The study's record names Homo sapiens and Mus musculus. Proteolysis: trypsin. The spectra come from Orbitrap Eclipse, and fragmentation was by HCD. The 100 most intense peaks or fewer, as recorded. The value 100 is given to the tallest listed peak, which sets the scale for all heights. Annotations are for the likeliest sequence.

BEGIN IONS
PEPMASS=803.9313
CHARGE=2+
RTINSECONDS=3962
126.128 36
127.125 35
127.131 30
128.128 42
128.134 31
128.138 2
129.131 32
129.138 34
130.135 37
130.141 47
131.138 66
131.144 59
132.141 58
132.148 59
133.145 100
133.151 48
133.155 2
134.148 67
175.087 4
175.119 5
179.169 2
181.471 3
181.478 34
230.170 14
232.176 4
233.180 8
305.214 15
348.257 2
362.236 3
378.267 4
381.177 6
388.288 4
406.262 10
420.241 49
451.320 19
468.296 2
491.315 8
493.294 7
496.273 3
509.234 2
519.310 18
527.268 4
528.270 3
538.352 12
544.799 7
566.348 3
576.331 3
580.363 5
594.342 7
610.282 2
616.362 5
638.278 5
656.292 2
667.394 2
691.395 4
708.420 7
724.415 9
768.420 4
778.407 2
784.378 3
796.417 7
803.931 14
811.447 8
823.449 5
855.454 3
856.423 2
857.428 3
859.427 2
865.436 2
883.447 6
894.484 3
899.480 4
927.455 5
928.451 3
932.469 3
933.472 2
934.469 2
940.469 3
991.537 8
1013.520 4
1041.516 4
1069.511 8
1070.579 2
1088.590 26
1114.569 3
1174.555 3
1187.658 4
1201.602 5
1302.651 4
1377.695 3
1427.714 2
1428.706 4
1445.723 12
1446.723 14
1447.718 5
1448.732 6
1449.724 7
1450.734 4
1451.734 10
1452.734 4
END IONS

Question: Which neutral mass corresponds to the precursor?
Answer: Subtract 1.00728 from the m/z and multiply the result by 2: 1605.848 Da.

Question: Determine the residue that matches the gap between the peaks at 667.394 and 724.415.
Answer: For a gap of 57.021, the match is glycine (G), with residue mass 57.021.

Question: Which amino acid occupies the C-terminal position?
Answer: It is lysine (K).

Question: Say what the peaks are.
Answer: y1 +K[TMTpro] (451.32) | y2 +S (538.35) | y3 +E (667.39) | y4 +G (724.42) | y5 +S (811.45) | y6 +W[Oxidation] (1013.52) | y7 +T (1114.57) | y8 +S (1201.60) | b1 +[TMTpro]-T (406.26) | b2 +S (493.29) | b3 +T (594.34) | b4 +W[Oxidation] (796.42) | b5 +S (883.45) | b6 +G (940.47) | b7 +E (1069.51) | b3-H2O (576.33) | b4-H2O (778.41) | b5-H2O (865.44) | a1 (378.27) | a3 (566.35) | a4 (768.42) | a5 (855.45) | a7 (1041.52) | precursor++ (803.93) | tag ion (305.21) | reporter (126.13) | reporter (127.13) | reporter (127.13) | reporter (128.13) | reporter (128.13) | reporter (128.14) | reporter (129.13) | reporter (129.14) | reporter (130.14) | reporter (130.14) | reporter (131.14) | reporter (131.14) | reporter (132.14) | reporter (132.15) | reporter (133.15) | reporter (133.15) | reporter (133.16) | reporter (134.15)

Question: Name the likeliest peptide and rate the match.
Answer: [TMTpro]-TSTW[Oxidation]SGESK[TMTpro]
Confidence in the match: 0.90

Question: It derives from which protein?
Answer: Nucleolin (Ncl, P09405, Mus musculus), residues 479 to 487.